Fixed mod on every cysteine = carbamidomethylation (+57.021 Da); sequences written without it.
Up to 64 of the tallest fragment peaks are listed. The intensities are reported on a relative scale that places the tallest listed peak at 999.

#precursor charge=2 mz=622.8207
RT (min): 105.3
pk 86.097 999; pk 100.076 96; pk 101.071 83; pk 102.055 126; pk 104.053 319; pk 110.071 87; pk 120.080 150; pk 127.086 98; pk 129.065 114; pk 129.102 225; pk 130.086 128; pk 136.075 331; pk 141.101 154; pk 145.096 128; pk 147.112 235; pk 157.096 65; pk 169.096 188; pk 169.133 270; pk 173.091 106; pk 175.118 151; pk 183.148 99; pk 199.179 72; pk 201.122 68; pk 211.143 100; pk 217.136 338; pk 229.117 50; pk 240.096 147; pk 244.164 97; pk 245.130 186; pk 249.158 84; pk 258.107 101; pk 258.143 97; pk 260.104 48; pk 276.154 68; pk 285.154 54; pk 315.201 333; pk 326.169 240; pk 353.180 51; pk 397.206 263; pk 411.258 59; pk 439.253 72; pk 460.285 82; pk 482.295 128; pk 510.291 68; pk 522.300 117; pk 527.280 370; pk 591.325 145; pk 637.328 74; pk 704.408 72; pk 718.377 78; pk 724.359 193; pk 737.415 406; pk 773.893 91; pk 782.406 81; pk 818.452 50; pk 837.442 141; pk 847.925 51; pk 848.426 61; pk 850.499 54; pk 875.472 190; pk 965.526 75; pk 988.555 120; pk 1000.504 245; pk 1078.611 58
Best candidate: IMYLSDAYLR (confidence 0.99)
Calculated monoisotopic mass: 1243.6271 Da | Backbone bonds with an ion: 6 of 9 | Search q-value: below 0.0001 | Protein's organism: Sparus aurata | Residues whose order the peaks leave open: I1-M2, A7-L9
Annotated peaks: 86.10: immonium L/I, 104.05: immonium M, 136.08: immonium Y, 175.12: y(1), 217.14: a(2), 245.13: b(2), 522.30: y(4), 637.33: y(5), 724.36: y(6), 837.44: y(7), 1000.50: y(8)

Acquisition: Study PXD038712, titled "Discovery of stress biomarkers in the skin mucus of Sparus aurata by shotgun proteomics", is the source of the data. Sample organism: Sparus aurata. Protease: trypsin. The mass spectrometer used for acquisition was Q Exactive.